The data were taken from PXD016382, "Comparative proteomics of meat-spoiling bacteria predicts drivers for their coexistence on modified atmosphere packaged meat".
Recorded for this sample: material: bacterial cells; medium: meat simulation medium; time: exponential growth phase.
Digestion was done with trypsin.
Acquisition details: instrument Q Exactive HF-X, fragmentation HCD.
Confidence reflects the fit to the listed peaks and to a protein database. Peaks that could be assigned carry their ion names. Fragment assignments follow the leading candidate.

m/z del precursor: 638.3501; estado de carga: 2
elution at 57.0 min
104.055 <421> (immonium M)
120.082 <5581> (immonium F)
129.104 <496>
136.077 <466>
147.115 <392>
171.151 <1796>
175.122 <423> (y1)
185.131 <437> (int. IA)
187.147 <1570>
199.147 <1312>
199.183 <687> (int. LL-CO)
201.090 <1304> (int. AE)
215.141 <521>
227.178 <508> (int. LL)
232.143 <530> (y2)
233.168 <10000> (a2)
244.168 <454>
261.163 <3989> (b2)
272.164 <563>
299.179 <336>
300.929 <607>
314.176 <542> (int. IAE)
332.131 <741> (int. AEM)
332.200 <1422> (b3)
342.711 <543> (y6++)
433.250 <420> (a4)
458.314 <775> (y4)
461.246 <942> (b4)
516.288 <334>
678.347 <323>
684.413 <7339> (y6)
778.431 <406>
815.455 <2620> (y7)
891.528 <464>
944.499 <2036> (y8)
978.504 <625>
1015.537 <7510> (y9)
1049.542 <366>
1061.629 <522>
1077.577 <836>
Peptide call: FIAEMPELLGR [firm, 99%]
Modified residues: none
Chemical formula: C58H94N14O16S
Calculated mass: 1274.6693 Da
Cleavages seen: 7 of 10
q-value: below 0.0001
Residues the ladder does not order: F1-I2, P6-E7